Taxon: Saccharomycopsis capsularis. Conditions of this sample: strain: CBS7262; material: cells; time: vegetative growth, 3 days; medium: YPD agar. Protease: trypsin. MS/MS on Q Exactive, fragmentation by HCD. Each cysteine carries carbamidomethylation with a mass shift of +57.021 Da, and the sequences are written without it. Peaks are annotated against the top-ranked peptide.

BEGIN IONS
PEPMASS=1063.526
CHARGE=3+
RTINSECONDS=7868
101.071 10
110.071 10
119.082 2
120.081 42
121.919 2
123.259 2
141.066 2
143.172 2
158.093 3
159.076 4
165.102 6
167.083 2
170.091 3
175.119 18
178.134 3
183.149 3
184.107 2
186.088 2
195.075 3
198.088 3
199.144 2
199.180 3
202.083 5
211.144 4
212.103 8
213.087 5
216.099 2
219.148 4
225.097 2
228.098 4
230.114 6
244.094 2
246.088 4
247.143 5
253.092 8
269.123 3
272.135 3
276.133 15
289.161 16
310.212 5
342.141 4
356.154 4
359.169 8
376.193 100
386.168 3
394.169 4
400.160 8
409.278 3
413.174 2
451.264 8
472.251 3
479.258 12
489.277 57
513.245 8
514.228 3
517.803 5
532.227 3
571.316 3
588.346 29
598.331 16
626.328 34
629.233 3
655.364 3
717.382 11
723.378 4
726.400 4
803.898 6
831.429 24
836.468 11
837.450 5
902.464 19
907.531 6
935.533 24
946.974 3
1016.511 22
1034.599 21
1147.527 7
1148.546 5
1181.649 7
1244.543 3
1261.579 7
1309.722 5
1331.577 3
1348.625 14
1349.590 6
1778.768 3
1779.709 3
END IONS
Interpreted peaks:
- y1+ +R, 175.119
- y2+ +N, 289.161
- y3+ +S, 376.193
- y4+ +I, 489.277
- y5+ +V, 588.346
- y6+ +E, 717.382
- y7+ +N, 831.429
- y8+ +A, 902.464
- y9+ +N, 1016.511
- y11+ +NM, 1261.579
- y12+ +S, 1348.625
- b4+, 479.258
- b5+ +F, 626.328
- b6+ +P, 723.378
- b7+ +L, 836.468
- b8+ +V, 935.533
- b9+ +V, 1034.599
- b9++, 517.803
- b11+ +FQ, 1309.722
- b11++, 655.364
- y1-NH3+, 158.093
- y2-NH3+, 272.135
- y3-NH3+, 359.169
- y4-NH3+, 472.251
- y5-NH3+, 571.316
- a2+, 199.180
- a4+, 451.264
- a5+, 598.331
- a8+, 907.531
- internal TG-H2O, 141.066
- internal TG, 159.076
- internal PL-CO, 183.149
- internal NA, 186.088
- internal QS-H2O, 198.088
- internal VV, 199.144
- internal SN, 202.083
- internal PL, 211.144
- internal QT-H2O, 212.103
- internal QS, 216.099
- internal VF-CO, 219.148
- internal DH-CO, 225.097
- internal QT, 230.114
- internal NM, 246.088
- internal VF, 247.143
- internal DH, 253.092
- internal FQ, 276.133
- internal PLV, 310.212
- internal DHF, 400.160
- internal PLVV, 409.278
- internal IDHF, 513.245
- immonium Q, 101.071
- immonium H, 110.071
- immonium F, 120.081
Leading candidate: LIDHFPLVVFQTGSGTQSNMNANEVISNR
ID confidence: near certain
Modified residues: none | Calculated monoisotopic mass: 3187.5720 Da | Intensity explained: 84% | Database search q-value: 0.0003 | Source protein: fumarate hydratase (DASC09_044990, A0AAV5QR16) | Position in protein: 113-141 | Order not fixed by the main ion series: L1-H4, F10-Q11, T12-Q17, N19-M20